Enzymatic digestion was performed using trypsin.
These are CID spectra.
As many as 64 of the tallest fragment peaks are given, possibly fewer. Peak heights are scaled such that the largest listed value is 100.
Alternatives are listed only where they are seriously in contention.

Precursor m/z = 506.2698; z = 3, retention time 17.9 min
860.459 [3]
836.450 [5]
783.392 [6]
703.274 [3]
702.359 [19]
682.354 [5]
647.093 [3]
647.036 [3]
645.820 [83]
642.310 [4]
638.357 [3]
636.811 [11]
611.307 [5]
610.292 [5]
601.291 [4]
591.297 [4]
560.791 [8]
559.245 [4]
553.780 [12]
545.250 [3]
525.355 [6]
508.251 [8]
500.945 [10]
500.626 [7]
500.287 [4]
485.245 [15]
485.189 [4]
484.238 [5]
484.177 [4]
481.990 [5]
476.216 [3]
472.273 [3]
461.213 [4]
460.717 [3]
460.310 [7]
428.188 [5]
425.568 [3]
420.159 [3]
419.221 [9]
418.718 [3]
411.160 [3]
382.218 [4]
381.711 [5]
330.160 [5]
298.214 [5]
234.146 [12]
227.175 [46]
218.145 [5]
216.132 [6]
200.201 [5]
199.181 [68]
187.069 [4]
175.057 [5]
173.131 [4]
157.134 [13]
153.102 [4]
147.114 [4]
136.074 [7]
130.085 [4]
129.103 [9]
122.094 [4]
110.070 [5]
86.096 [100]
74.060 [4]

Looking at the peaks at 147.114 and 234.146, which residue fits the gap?
They sit 87.032 apart, and that matches serine (S) (residue mass 87.032).

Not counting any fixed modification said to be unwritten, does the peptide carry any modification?
Nope.

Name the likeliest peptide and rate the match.
LIALGEHTGDLYSK (99%)

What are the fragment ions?
y(1)^2 at 74.060, imm L/I at 86.096, imm H at 110.070, y(1)-H2O at 129.103, y(1)-NH3 at 130.085, imm Y at 136.074, y(1) at 147.114, a(2) at 199.181, y(2)-H2O at 216.132, b(2) at 227.175, y(2) at 234.146, b(3) at 298.214, internal HTGD at 411.160, y(10)-NH3^2 at 545.250, y(11)-H2O^2 at 601.291, y(11)^2 at 610.292, y(12)-H2O^2 at 636.811, y(12)^2 at 645.820, y(6) at 682.354, y(13)^2 at 702.359, y(7) at 783.392

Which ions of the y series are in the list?
y1, y2, y6, y7, y11, y12 and y13.

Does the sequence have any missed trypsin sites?
No missed sites.

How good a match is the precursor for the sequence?
Referenced to the computed m/z of 506.2717, the error is -3.8 ppm.

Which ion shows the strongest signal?
m/z 86.096 is identified as imm L/I, representing the immonium ion of leucine or isoleucine.